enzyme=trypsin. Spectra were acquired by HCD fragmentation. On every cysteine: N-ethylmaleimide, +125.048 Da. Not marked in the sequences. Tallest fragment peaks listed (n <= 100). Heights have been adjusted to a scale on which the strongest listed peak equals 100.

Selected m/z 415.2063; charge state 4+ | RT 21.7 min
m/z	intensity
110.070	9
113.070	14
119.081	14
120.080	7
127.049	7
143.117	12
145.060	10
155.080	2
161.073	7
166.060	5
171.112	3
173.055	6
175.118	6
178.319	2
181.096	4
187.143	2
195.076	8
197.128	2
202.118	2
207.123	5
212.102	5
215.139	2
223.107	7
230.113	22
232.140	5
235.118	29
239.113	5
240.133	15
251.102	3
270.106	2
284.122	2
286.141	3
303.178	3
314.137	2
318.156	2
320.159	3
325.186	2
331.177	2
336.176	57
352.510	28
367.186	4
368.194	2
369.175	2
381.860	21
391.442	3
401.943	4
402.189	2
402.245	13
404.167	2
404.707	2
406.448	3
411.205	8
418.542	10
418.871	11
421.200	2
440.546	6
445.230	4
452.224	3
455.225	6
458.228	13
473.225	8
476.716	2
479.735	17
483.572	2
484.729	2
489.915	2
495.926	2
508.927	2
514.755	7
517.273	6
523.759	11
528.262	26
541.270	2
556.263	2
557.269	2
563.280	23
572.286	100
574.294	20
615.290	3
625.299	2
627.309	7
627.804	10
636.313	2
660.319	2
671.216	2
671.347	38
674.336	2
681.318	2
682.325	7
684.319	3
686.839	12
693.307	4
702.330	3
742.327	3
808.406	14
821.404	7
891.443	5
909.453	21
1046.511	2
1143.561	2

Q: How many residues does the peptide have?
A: It contains 15 residues.

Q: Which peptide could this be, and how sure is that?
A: DGLTQPHTHPGDVQR (confidence 0.99)

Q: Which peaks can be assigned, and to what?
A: y1 (175.118); y2 (303.178); y3 (402.245); y4 (517.273); y5 (574.294); y6 (671.347); y6++ (336.176); y7 (808.406); y7++ (404.707); y8 (909.453); y8++ (455.225); y9 (1046.511); y9++ (523.759); y10 (1143.561); y10++ (572.286); y10+++ (381.860); y11++ (636.313); y12++ (686.839); y12+++ (458.228); y13+++ (495.926); b2 (173.055); b3 (286.141); y5-NH3 (557.269); y8-H2O (891.443); y9-H2O++ (514.755); y10-H2O++ (563.280); y11-H2O++ (627.309); y11-NH3++ (627.804); b4-H2O (369.175); a2 (145.060); int. GL-CO (143.117); int. PG (155.080); int. GL (171.112); int. LT-CO (187.143); int. LT-H2O (197.128); int. TQ-CO (202.118); int. PH-CO (207.123); int. TQ-H2O (212.102); int. LT (215.139); int. TQ (230.113); int. PH (235.118); int. HT (239.113); int. PGD (270.106); int. PHTH (473.225); immonium H (110.070)